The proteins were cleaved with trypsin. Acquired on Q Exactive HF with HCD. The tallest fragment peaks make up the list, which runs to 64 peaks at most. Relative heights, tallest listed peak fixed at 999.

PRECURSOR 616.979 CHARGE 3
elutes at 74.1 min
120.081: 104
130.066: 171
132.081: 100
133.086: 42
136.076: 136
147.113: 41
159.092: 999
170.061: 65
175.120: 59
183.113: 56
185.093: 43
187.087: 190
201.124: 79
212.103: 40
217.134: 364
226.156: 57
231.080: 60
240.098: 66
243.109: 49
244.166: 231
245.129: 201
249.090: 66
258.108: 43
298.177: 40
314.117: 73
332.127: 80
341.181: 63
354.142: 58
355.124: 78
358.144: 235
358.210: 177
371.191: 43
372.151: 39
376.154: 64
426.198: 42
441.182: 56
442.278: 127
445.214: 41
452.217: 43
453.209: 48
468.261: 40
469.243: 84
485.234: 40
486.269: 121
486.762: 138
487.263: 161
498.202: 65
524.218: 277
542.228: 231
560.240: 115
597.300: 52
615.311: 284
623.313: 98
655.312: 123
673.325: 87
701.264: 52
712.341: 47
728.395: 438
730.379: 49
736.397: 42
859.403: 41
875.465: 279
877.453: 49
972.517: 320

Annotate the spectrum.
147.113 -> y1, 244.166 -> y2, 358.210 -> y3, 486.269 -> y4, 615.311 -> y5, 728.395 -> y6, 875.465 -> y7, 972.517 -> y8, 486.762 -> y8(2+), 376.154 -> b3, 226.156 -> y2-H2O, 341.181 -> y3-NH3, 468.261 -> y4-H2O, 469.243 -> y4-NH3, 597.300 -> y5-H2O, 358.144 -> b3-H2O, 560.240 -> b5-H2O, 673.325 -> b6-H2O, 859.403 -> b7-H2O, 201.124 -> a2, 212.103 -> int NP, 217.134 -> int PF-CO, 231.080 -> int M(ox)T-H2O, 240.098 -> int EQ-H2O, 243.109 -> int QN, 245.129 -> int PF, 249.090 -> int M(ox)T, 258.108 -> int EQ, 354.142 -> int EQN-H2O, 371.191 -> int LEQ, 372.151 -> int EQN, 485.234 -> int LEQN, 120.081 -> imm F, 159.092 -> imm W, 487.263 -> y8(2+) M+1

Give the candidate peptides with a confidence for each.
EVM(ox)TTLWPFLEQNPK 99%

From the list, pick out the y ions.
y1, y2, y3, y4, y5, y6, y7 and y8.